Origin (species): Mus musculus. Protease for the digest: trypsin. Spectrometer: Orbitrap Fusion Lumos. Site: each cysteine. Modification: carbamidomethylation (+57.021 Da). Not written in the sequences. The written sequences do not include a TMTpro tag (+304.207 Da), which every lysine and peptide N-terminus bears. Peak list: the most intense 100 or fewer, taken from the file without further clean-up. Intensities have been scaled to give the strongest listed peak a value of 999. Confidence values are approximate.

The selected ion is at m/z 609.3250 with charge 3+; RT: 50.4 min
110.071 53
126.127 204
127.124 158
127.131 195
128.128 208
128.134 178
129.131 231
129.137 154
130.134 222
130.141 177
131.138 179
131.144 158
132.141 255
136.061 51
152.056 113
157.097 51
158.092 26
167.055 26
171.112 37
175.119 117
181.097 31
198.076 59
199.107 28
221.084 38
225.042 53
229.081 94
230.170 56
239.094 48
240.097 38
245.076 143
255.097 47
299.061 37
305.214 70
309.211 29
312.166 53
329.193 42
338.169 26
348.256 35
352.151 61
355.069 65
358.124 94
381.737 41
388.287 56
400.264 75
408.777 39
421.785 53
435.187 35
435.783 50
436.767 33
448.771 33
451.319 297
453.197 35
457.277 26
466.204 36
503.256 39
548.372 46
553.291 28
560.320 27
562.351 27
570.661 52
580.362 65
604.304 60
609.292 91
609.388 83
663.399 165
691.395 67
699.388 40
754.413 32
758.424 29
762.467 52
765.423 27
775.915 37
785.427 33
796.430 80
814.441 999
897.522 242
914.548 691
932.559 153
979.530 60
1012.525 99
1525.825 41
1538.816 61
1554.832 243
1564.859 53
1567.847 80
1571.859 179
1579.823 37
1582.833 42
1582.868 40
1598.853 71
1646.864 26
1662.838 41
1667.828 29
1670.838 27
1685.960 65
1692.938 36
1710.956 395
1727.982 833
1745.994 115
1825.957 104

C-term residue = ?
R, arginine.

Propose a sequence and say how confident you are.
RRIS(ph)DPLTSSPGR - 99%

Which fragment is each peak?
126.127 -> reporter, 127.124 -> reporter, 127.131 -> reporter, 128.128 -> reporter, 128.134 -> reporter, 129.131 -> reporter, 129.137 -> reporter, 130.134 -> reporter, 130.141 -> reporter, 131.138 -> reporter, 131.144 -> reporter, 132.141 -> reporter, 158.092 -> y1-NH3, 175.119 -> y1, 305.214 -> cleaved tag, 309.211 -> b2(2+), 312.166 -> y3-NH3, 329.193 -> y3, 400.264 -> b4-H3PO4(2+), 503.256 -> y5, 604.304 -> y6, 796.430 -> y8-H2O, 814.441 -> y8, 914.548 -> b5-H3PO4, 1012.525 -> b5, 1825.957 -> parent

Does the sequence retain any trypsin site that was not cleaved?
2; cleavage was missed after R1 and R2.

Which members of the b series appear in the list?
b2 and b5.

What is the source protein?
DNA replication licensing factor MCM2 (Mcm2, P97310), residues 18 to 30.